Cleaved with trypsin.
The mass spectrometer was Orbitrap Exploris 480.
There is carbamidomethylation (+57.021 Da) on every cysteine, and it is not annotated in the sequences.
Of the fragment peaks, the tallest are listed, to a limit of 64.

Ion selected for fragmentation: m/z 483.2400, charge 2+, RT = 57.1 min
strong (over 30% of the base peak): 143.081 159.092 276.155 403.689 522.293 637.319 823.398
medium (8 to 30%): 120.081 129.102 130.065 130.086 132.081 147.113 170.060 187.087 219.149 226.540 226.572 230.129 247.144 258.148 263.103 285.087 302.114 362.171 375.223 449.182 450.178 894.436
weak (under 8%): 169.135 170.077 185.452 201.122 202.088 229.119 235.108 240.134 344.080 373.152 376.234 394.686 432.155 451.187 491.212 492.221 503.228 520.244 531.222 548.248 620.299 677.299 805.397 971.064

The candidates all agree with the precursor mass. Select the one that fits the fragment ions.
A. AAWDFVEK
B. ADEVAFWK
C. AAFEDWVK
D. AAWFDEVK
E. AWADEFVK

Answer A: AAWDFVEK. Matches among the b and y ions: 8 for A, 3 for B, 4 for C, 6 for D and 4 for E.

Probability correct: 99%
Identified fragments:
mz,ion
147.113,y1
276.155,y2
375.223,y3
522.293,y4
637.319,y5
823.398,y6
894.436,y7
143.081,b2
129.102,y1-18
130.086,y1-17
258.148,y2-18
403.689,y6-17^2
201.122,VE-28 internal
219.149,FV-28 internal
229.119,VE internal
235.108,DF-28 internal
247.144,FV internal
263.103,DF internal
302.114,WD internal
362.171,DFV internal
373.152,AWD internal
449.182,WDF internal
491.212,DFVE internal
548.248,WDFV internal
120.081,imm(F)
159.092,imm(W)